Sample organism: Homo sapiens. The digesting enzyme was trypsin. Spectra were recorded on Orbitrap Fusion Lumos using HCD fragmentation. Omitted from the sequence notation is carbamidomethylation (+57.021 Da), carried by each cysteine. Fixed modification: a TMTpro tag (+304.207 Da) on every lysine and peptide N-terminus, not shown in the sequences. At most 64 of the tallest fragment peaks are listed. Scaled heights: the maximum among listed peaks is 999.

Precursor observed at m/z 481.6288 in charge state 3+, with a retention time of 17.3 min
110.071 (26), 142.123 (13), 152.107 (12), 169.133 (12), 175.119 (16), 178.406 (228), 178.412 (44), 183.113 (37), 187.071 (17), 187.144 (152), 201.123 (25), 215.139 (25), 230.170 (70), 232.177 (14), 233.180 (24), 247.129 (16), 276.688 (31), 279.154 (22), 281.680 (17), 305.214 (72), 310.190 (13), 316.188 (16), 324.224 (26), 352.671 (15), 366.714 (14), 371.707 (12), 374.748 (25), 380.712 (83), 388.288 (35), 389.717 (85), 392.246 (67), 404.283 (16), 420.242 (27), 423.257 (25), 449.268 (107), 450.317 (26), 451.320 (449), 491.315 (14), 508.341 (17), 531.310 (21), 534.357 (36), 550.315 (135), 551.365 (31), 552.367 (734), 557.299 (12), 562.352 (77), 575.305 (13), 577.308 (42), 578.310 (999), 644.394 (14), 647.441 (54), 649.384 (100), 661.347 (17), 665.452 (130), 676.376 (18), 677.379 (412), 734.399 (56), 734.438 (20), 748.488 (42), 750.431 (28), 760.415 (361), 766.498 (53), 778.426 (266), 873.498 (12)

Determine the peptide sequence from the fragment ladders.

The neutral mass of the precursor (m/z 481.6288, 3+) is 1441.865 Da.

For the y series, read from the C-terminus and start from water plus a proton (19.018):
y1 451.320: +432.302 = K(+304.21)
y2 552.367: +101.047 = T
y3 665.452: +113.085 = L/I
y4 766.498: +101.046 = T
The gap from the last y ion to the whole peptide (MH+) is 676.37, which corresponds to a gap consistent with W + W, after taking off the terminal +304.21

The b-ion series, read from the N-terminus, with a start of 1.007 (one proton):
b1 392.246: +391.239 = S with the terminal +304.21
b2 449.268: +57.022 = G
b3 578.310: +129.042 = E
b4 677.379: +99.069 = V
b5 778.426: +101.047 = T
The whole peptide (MH+ - H2O) lies 646.44 above the last b ion, matching an unread stretch

The peptide matched here is SGEVTLTK; its mass is calculated as 1441.864 Da. Caveat: nothing in these steps tells L from I.

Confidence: firm, 99%
Marked peaks:
451.320: y1 +K
552.367: y2 +T
276.688: y2^2+
665.452: y3 +L
766.498: y4 +T
392.246: b1 +S
449.268: b2 +G
578.310: b3 +E
677.379: b4 +V
778.426: b5 +T
534.357: y2-18
647.441: y3-18
324.224: y3-18^2+
748.488: y4-18
374.748: y4-18^2+
760.415: b5-18
873.498: b6-18
550.315: a3
649.384: a4
750.431: a5
183.113: int. VT-18
187.071: int. GE
187.144: int. TL-28
201.123: int. VT
215.139: int. TL
316.188: int. TLT
305.214: tag ion